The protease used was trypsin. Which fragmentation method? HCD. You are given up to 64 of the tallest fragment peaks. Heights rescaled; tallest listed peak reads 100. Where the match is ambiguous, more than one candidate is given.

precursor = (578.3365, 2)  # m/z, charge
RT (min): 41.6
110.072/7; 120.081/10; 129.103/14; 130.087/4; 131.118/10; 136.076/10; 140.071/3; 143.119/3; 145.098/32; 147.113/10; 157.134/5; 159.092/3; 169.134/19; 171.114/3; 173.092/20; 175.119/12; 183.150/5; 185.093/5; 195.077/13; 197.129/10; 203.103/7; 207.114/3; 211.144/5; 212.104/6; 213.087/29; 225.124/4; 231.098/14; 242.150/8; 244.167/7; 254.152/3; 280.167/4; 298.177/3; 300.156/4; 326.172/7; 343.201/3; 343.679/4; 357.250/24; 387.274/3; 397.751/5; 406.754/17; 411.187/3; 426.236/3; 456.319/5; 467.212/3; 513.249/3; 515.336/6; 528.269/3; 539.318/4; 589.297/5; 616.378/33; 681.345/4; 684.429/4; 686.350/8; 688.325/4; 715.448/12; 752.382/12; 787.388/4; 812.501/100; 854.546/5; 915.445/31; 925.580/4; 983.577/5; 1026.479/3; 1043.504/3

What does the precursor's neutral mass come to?
1154.658 Da, obtained as 2 × (m/z − 1.00728).

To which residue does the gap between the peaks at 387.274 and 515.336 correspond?
The gap comes to 128.062. The residue that fits is glutamine (Q), residue mass 128.059.

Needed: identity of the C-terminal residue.
Residue: arginine (R).

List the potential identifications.
ETIPVTQLVR (almost certain, 99%)

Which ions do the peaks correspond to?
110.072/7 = ?; 120.081/10 = ?; 129.103/14 = ?; 130.087/4 = ?; 131.118/10 = ?; 136.076/10 = ?; 140.071/3 = ?; 143.119/3 = ?; 145.098/32 = ?; 147.113/10 = ?; 157.134/5 = ?; 159.092/3 = ?; 169.134/19 = int PV-28; 171.114/3 = ?; 173.092/20 = ?; 175.119/12 = y1; 183.150/5 = int IP-28; 185.093/5 = ?; 195.077/13 = ?; 197.129/10 = int PV; 203.103/7 = a2; 207.114/3 = ?; 211.144/5 = int IP; 212.104/6 = ?; 213.087/29 = b2-18; 225.124/4 = ?; 231.098/14 = b2; 242.150/8 = int QL; 244.167/7 = ?; 254.152/3 = ?; 280.167/4 = int PVT-18; 298.177/3 = int PVT; 300.156/4 = ?; 326.172/7 = b3-18; 343.201/3 = int TQL; 343.679/4 = ?; 357.250/24 = ?; 387.274/3 = y3; 397.751/5 = y7-18(2+); 406.754/17 = y7(2+); 411.187/3 = ?; 426.236/3 = int PVTQ; 456.319/5 = ?; 467.212/3 = ?; 513.249/3 = ?; 515.336/6 = y4; 528.269/3 = ?; 539.318/4 = int PVTQL; 589.297/5 = ?; 616.378/33 = y5; 681.345/4 = ?; 684.429/4 = ?; 686.350/8 = ?; 688.325/4 = ?; 715.448/12 = y6; 752.382/12 = b7-17; 787.388/4 = ?; 812.501/100 = y7; 854.546/5 = ?; 915.445/31 = ?; 925.580/4 = y8; 983.577/5 = ?; 1026.479/3 = ?; 1043.504/3 = ?

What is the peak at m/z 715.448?
m/z 715.448 is labelled y6, which refers to the last 6 residues (VTQLVR), charge 1+.

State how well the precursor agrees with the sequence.
That is an error of -6.5 ppm, since the calculated m/z is 578.3402.

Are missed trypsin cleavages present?
None were missed.

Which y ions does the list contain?
y1, y3, y4, y5, y6, y7 and y8.